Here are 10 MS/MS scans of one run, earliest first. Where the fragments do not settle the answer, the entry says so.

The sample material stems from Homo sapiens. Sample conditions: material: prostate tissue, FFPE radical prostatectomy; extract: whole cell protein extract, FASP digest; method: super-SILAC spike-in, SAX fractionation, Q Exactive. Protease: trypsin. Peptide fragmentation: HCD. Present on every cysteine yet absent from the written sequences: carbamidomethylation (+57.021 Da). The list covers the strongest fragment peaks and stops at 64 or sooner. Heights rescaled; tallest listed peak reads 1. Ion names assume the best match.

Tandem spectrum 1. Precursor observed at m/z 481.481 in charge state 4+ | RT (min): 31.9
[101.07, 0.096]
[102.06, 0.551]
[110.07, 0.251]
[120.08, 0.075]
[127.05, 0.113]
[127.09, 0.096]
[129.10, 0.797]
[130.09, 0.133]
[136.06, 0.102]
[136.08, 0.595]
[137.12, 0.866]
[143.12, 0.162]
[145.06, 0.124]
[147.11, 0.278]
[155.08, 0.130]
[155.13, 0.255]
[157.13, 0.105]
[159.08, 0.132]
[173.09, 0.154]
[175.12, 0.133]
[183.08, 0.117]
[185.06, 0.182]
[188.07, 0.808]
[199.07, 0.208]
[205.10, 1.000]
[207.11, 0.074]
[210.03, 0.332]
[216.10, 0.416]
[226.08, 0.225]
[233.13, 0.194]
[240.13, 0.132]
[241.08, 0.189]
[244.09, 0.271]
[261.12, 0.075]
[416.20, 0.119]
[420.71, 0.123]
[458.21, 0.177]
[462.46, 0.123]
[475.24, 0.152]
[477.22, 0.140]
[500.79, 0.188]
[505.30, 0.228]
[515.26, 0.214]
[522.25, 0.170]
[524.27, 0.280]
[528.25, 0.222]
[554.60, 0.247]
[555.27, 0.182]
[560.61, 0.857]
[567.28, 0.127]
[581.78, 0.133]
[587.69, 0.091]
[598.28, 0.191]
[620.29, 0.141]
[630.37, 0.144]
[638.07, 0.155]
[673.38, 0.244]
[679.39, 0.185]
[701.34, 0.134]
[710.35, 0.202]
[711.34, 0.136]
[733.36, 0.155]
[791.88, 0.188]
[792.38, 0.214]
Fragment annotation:
y_1 +K 147.11
y_6 733.36
y_9(2+) +GEK 524.27
y_10(2+) +D 581.78
y_12(2+) +EK 710.35
y_13(2+) +Y 791.88
y_13(3+) 528.25
y_14(3+) +P 560.61
y_14(4+) 420.71
b_2 +NE 244.09
y_1-H2O 129.10
y_1-NH3 130.09
y_9-H2O(2+) 515.26
y_12-H2O(2+) 701.34
b_2-H2O 226.08
a_2 216.10
prec-NH3(4+) 477.22
immonium Q 101.07
immonium E 102.06
immonium H 110.07
immonium Y 136.08
y_13(2+)+i 792.38
Suggested sequence: NEPYEKDGEKGQYTHK (confidence 90%)
Monoisotopic mass: 1921.8806 Da
Explained intensity: 43%

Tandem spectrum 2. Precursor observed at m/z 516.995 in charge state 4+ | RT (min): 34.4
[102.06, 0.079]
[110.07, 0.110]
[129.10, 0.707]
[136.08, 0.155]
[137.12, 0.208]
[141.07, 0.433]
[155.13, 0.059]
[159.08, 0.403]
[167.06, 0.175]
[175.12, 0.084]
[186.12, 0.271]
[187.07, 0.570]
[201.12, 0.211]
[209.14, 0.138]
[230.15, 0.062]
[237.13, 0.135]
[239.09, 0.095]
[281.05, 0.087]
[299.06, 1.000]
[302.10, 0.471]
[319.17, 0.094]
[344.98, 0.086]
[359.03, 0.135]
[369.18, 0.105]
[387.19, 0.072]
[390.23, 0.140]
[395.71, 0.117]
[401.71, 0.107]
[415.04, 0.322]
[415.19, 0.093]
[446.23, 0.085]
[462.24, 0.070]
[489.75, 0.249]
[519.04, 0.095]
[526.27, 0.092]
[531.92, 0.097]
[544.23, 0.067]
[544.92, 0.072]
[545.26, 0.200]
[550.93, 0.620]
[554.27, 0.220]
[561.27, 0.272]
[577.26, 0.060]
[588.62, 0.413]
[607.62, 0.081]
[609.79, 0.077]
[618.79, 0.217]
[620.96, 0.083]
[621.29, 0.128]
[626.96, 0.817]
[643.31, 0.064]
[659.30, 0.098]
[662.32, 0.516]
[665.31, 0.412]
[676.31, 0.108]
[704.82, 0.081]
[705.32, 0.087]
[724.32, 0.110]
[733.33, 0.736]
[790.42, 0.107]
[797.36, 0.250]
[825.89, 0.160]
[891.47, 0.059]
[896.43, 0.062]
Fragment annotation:
y_1 +R 175.12
y_3 +GS 319.17
y_6 +GNA 561.27
y_7 +T 662.32
y_8 +K 790.42
y_8(2+) 395.71
y_9 +T 891.47
y_9(2+) 446.23
y_10(2+) +S 489.75
y_11(2+) +E 554.27
y_12(2+) +E 618.79
y_13(2+) +N(deam) 676.31
y_14(2+) +G 704.82
y_15(2+) +G 733.33
y_16(3+) +K 531.92
y_17(2+) +G 825.89
y_17(3+) 550.93
y_18(3+) +L 588.62
y_19(3+) +D 626.96
y_20(3+) +D 665.31
b_2 +AD 187.07
b_3 +D 302.10
b_9(2+) 415.19
b_11(2+) +EE 544.23
y_12-H2O(2+) 609.79
y_15-H2O(2+) 724.32
a_2 159.08
int(GK) 186.12
int(TK) 230.15
immonium E 102.06
Suggested sequence: ADDLGKGGN(deam)EESTKTGNAGSR (confidence 99%)
Monoisotopic mass: 2063.9356 Da
Explained intensity: 56%
Source protein: Superoxide dismutase [Cu-Zn] (SOD1, P00441)

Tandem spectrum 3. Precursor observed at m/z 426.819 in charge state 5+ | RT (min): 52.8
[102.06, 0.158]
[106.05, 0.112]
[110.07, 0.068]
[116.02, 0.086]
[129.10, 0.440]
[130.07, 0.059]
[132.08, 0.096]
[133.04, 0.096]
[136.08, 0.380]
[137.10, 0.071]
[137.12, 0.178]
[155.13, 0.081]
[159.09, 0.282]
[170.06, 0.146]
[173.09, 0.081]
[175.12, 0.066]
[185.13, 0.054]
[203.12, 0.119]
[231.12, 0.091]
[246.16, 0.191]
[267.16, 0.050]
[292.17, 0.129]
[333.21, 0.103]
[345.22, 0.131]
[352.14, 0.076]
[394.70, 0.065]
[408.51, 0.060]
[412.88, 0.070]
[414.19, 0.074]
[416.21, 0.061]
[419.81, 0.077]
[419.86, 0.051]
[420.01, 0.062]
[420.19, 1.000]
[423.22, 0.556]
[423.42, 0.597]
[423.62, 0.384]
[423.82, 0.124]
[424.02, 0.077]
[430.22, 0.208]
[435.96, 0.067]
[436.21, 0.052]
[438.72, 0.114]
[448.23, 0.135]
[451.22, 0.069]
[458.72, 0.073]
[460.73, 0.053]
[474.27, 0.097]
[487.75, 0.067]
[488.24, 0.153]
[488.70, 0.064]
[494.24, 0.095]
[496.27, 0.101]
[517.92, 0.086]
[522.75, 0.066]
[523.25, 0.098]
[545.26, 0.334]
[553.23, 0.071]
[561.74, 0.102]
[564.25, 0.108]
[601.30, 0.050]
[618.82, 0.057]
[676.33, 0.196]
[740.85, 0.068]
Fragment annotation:
y_1 +R 175.12
y_2 +A 246.16
y_3 +V 345.22
y_4 +E 474.27
y_10(2+) 618.82
y_10(3+) 412.88
y_11(2+) +D 676.33
y_11(3+) 451.22
y_12(2+) +E 740.85
y_12(3+) 494.24
y_13(3+) +A 517.92
y_15(3+) +HI 601.30
b_4-H2O 448.23
b_8-H2O(2+) 438.72
a_1 102.06
a_2 173.09
prec-H2O(5+) 423.22
prec-NH3(5+) 423.42
immonium H 110.07
immonium Y 136.08
prec-NH3(5+)+i 423.62
prec-NH3(5+)+2i 423.82
prec-NH3(5+)+3i 424.02
Suggested sequence: EAKHIAEDADRKYEEVAR (confidence 99%)
Monoisotopic mass: 2129.0501 Da
Explained intensity: 42%
Source protein: Tropomyosin alpha-1 chain (TPM1, P09493)

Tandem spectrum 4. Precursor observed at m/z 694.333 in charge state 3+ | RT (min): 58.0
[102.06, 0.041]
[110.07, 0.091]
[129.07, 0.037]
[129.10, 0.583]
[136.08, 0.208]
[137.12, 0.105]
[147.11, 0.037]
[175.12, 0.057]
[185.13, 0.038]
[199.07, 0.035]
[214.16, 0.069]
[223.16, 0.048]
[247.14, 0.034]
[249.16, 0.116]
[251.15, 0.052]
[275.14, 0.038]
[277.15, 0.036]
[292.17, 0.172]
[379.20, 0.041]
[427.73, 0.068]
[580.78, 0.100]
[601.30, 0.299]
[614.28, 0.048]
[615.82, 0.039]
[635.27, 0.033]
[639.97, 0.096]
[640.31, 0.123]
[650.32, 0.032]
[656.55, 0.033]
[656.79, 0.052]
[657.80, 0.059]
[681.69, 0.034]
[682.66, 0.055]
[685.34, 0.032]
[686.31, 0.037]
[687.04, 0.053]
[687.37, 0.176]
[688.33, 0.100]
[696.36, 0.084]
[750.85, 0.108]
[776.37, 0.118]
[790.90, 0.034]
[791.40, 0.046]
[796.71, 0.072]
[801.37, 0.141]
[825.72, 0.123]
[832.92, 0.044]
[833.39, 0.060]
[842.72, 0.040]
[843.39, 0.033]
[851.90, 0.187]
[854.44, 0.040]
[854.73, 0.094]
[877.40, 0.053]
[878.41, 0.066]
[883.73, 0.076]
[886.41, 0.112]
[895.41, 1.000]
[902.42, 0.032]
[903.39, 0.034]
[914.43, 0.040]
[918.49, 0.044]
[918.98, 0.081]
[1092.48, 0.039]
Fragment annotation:
y_1 +R 175.12
y_7(2+) 427.73
y_11(2+) 657.80
y_14(2+) +TSV 801.37
y_15(2+) +T 851.90
y_16(2+) +S 895.41
y_17(3+) +K 639.97
b_2 +YK 292.17
b_3 +S 379.20
b_11(2+) 614.28
b_14(2+) +VSS 750.85
y_15-NH3(2+) 843.39
y_16-H2O(2+) 886.41
b_2-NH3 275.14
b_6-H2O 650.32
prec-H2O(3+) 688.33
immonium E 102.06
immonium Y 136.08
y_17(3+)+i 640.31
Suggested sequence: YKSTTSVSEEDVSSRYSR (confidence 90%)
Monoisotopic mass: 2079.9709 Da
Explained intensity: 44%
Source protein: PRKC apoptosis WT1 regulator protein (PAWR, Q96IZ0)

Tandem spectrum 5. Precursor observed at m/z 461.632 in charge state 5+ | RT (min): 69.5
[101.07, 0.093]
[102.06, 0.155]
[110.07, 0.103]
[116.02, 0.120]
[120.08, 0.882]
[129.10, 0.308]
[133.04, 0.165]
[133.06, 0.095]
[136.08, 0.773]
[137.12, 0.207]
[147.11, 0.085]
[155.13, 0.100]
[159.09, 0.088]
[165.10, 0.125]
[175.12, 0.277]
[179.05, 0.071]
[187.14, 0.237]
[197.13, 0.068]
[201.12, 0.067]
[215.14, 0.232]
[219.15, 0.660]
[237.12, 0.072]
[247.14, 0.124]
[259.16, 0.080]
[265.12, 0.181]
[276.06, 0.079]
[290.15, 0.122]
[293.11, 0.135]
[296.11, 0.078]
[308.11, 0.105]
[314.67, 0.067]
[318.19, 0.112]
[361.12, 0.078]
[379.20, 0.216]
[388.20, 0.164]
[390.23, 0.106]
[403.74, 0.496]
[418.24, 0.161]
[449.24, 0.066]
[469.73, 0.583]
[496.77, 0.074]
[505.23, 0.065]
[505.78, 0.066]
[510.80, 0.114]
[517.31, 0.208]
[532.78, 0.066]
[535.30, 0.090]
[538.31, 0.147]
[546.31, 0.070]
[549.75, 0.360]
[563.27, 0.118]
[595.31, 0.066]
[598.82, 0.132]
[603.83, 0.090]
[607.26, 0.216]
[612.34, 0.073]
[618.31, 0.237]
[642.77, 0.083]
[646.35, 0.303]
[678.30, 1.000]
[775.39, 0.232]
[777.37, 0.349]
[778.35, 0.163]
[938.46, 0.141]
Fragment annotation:
y_1 +R 175.12
y_2 +D 290.15
y_3 +K 418.24
y_4 +V 517.31
y_4(2+) 259.16
y_5 +E 646.35
y_6 +E 775.39
y_6(2+) 388.20
y_7 +Y 938.46
y_7(2+) 469.73
y_8(2+) +C 549.75
y_9(2+) +N(deam) 607.26
b_2 +LT 215.14
b_9(2+) 510.80
b_10(2+) +A 546.31
b_11(2+) +N(deam) 603.83
y_5-H2O(2+) 314.67
y_6-H2O(2+) 379.20
b_2-H2O 197.13
b_11-NH3(2+) 595.31
a_2 187.14
int(YE-CO) 265.12
int(N(deam)C) 276.06
int(YE) 293.11
immonium Q 101.07
immonium E 102.06
immonium H 110.07
immonium C(cam) 133.04
immonium Y 136.08
Suggested sequence: LTGIKHELQAN(deam)CYEEVKDR (confidence 99%)
Monoisotopic mass: 2303.1216 Da
Explained intensity: 46%
Source protein: Cofilin-1 (CFL1, P23528)

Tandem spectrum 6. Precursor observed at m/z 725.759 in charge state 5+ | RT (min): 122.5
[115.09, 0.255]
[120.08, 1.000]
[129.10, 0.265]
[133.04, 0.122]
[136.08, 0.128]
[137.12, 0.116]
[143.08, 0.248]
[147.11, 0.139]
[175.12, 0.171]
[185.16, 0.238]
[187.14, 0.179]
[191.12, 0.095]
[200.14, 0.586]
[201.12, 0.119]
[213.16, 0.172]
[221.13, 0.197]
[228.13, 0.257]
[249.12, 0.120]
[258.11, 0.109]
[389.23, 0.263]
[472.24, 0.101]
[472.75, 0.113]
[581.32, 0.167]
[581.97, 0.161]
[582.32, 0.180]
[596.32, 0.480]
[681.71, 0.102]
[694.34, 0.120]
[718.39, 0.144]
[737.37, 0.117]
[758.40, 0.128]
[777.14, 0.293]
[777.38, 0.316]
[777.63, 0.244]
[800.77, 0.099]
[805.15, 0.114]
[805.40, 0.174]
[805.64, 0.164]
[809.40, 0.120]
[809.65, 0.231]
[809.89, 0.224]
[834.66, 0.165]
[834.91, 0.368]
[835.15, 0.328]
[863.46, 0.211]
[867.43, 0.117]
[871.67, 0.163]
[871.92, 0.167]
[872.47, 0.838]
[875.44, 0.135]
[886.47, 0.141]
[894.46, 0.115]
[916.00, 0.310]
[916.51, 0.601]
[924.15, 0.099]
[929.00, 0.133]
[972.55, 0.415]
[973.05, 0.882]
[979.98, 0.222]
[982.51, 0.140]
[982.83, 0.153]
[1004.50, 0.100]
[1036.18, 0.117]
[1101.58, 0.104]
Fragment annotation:
y_1 +K 147.11
y_11(2+) 581.32
y_16(2+) 872.47
y_16(3+) 581.97
y_17(2+) +L 929.00
y_22(3+) 800.77
y_25(3+) +AAD 886.47
y_27(3+) +CQ 982.51
b_2 +AA 143.08
y_1-H2O 129.10
y_2-H2O 200.14
y_2-NH3 201.12
y_13-H2O(2+) 694.34
y_16-H2O(2+) 863.46
a_2 115.09
int(AAD) 258.11
immonium F 120.08
immonium C(cam) 133.04
Suggested sequence: AAFTECCQAADKAACLLPKLDELRDEGKASSAK (confidence 90%)
Monoisotopic mass: 3623.7382 Da
Explained intensity: 33%
Source protein: Albumin (ALB, P02768)

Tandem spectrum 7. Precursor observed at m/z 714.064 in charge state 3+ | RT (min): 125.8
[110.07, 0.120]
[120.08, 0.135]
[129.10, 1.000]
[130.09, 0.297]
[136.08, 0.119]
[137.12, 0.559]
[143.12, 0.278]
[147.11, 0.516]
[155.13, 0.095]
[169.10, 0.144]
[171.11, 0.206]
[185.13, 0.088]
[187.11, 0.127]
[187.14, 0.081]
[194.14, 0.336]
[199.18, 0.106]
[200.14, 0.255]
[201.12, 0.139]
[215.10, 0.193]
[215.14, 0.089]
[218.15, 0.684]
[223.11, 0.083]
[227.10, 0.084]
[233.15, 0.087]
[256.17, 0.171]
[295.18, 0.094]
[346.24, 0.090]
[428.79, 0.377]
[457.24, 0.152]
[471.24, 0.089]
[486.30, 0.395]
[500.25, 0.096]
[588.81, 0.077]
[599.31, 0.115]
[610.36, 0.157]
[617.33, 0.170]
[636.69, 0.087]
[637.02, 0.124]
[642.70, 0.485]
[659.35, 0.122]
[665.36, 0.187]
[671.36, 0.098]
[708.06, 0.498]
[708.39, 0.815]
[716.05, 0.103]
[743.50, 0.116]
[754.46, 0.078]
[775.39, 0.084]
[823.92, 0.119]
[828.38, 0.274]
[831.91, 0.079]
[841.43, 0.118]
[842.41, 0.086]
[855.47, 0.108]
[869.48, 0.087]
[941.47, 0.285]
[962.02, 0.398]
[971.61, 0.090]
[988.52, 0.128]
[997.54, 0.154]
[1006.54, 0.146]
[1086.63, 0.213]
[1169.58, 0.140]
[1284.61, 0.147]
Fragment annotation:
y_1 +K 147.11
y_2 +A 218.15
y_3 +K 346.24
y_7(2+) 428.79
y_8 +D 971.61
y_8(2+) 486.30
y_9 +D 1086.63
y_16(3+) 642.70
b_2 +VD 215.10
b_5 +VER 599.31
b_7 +DN 828.38
b_8 +L 941.47
b_8(2+) 471.24
b_10 +LD 1169.58
b_11 +D 1284.61
b_14(2+) +LQR 841.43
b_16(2+) +LK 962.02
b_17(2+) +A 997.54
y_1-H2O 129.10
y_1-NH3 130.09
y_2-H2O 200.14
y_2-NH3 201.12
b_17-H2O(2+) 988.52
a_2 187.11
prec-H2O(3+) 708.06
prec-NH3(3+) 708.39
int(DVER) 500.25
Suggested sequence: VDVERDNLLDDLQRLKAK (confidence 99%)
Monoisotopic mass: 2139.1648 Da
Explained intensity: 62%
Source protein: Desmin (DES, P17661)

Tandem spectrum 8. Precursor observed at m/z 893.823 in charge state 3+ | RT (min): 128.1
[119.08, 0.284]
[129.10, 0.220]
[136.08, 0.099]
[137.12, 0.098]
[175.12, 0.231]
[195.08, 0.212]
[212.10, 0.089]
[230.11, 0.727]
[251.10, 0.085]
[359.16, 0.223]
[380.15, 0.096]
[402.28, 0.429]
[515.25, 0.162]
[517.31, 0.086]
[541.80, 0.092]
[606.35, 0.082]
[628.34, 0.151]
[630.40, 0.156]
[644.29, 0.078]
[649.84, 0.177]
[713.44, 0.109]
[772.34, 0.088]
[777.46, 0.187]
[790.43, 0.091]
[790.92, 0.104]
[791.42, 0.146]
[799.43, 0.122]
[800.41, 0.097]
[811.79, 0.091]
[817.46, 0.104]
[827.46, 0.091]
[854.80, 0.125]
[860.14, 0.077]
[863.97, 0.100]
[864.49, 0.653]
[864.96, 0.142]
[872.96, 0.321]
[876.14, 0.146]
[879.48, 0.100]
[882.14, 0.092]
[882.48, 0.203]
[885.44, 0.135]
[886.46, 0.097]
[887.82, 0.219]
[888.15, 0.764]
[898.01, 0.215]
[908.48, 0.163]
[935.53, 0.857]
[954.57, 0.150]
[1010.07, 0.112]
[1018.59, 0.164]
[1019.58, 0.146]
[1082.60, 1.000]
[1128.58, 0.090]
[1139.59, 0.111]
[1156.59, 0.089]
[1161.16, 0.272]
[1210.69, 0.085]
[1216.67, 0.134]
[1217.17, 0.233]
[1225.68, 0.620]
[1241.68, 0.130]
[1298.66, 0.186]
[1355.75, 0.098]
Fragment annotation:
y_1 +R 175.12
y_3 +KV 402.28
y_4 +D 517.31
y_5 +I 630.40
y_6 +F 777.46
y_7 +S 864.49
y_8 +A 935.53
y_9 +F 1082.60
y_9(2+) 541.80
y_10 +K 1210.69
y_19(2+) 1161.16
y_20(2+) +E 1225.68
y_20(3+) 817.46
y_21(3+) +Q 860.14
b_2 +TQ 230.11
b_3 +E 359.16
b_9 1128.58
b_10 +L 1241.68
b_13(2+) +NNK 799.43
b_14(2+) +F 872.96
b_15(2+) +A 908.48
b_19(2+) 1139.59
y_15-NH3(2+) 882.48
y_20-H2O(2+) 1216.67
y_20-NH3(2+) 1217.17
b_2-H2O 212.10
b_13-H2O(2+) 790.43
b_13-NH3(2+) 790.92
b_14-H2O(2+) 863.97
prec-H2O(3+) 887.82
prec-NH3(3+) 888.15
b_13-NH3(2+)+i 791.42
Suggested sequence: TQEK(ac)EQIKTLNNKFASFIDKVR (confidence 80%); TQEKEQIK(ac)TLNNKFASFIDKVR (confidence 15%)
Localization is not certain.
Source protein: Keratin, type II cytoskeletal 8 (KRT8, P05787)

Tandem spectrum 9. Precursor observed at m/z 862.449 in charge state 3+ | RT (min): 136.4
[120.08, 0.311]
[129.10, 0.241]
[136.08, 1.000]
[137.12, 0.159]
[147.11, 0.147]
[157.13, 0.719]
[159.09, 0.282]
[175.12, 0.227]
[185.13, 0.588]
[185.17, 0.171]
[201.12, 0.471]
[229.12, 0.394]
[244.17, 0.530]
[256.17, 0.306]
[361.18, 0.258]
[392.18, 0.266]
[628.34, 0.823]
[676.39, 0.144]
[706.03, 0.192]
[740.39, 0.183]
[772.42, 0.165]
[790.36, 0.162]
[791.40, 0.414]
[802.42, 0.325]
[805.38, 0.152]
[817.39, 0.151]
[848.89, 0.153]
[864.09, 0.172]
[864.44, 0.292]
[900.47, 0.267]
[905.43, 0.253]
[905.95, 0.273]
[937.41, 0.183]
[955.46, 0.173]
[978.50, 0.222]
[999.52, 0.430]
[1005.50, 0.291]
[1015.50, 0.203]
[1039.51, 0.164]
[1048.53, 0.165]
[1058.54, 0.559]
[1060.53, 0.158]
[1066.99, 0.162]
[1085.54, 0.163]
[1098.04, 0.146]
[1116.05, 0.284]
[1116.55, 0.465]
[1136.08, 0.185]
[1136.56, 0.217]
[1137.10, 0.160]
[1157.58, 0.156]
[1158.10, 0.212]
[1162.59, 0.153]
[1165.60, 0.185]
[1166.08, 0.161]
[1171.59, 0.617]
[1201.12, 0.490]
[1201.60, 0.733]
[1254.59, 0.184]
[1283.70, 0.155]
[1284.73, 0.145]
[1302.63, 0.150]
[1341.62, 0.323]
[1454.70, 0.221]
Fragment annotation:
y_1 +K 147.11
y_2 +P 244.17
y_7 900.47
y_8 +D 1015.50
y_9 +T 1116.55
y_10 +W 1302.63
y_17(2+) 1058.54
y_18(2+) +D 1116.05
y_19(2+) +V 1165.60
y_20(2+) +A 1201.12
b_2 +AI 185.13
b_3 +A 256.17
b_12 1283.70
b_19(2+) 1136.08
b_20(2+) +A 1171.59
y_1-H2O 129.10
b_20-H2O(2+) 1162.59
a_2 157.13
immonium Y 136.08
immonium W 159.09
Suggested sequence: AIAVDPIRGNLYWTDWNREAPK (confidence 99%)
Monoisotopic mass: 2584.3187 Da
Explained intensity: 41%
Source protein: Nidogen-2 (NID2, Q14112)

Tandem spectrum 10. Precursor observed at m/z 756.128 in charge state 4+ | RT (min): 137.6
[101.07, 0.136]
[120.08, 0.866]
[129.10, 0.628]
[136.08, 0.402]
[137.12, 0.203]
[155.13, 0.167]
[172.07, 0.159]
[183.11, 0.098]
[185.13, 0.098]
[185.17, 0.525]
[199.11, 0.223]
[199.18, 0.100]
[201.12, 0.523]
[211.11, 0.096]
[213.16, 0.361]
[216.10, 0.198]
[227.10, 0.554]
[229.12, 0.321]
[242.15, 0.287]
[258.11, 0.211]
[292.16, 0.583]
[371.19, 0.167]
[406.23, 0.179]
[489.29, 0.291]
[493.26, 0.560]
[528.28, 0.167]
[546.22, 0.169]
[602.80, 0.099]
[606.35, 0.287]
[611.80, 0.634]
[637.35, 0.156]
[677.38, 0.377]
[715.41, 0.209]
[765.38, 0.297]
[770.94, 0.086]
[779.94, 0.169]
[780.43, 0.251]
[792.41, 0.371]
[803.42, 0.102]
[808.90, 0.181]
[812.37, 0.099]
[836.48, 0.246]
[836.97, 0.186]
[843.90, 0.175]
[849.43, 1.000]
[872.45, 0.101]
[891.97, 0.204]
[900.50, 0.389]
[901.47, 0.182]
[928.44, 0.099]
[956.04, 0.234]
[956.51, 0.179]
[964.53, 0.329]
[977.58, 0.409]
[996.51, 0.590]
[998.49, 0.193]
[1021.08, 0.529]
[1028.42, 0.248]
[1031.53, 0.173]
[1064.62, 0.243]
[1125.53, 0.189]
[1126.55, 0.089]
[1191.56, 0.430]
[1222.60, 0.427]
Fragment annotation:
y_4 406.23
y_5 +S 493.26
y_6 +I 606.35
y_7 +A 677.38
y_8 +D 792.41
y_9 +G 849.43
y_10 +F 996.51
y_11 +E 1125.53
y_12 +P 1222.60
y_12(2+) 611.80
b_2 +VL 213.16
b_9 872.45
b_17(2+) 843.90
y_1-H2O 129.10
y_12-H2O(2+) 602.80
a_2 185.17
int(GEA) 258.11
int(LGEA) 371.19
int(PEFGD) 546.22
immonium Q 101.07
immonium F 120.08
Suggested sequence: VLGEAMTGISQNAKN(deam)GNLPEFGDAISTASK (confidence 60%); VLGEAMTGISQN(deam)AKNGNLPEFGDAISTASK (confidence 10%); VLGEAMTGISQNAKNGN(deam)LPEFGDAISTASK (confidence 10%); VLGEAMTGISQ(deam)NAKNGNLPEFGDAISTASK (confidence 5%)
Localization is not certain.
Source protein: Talin-1 (TLN1, Q9Y490)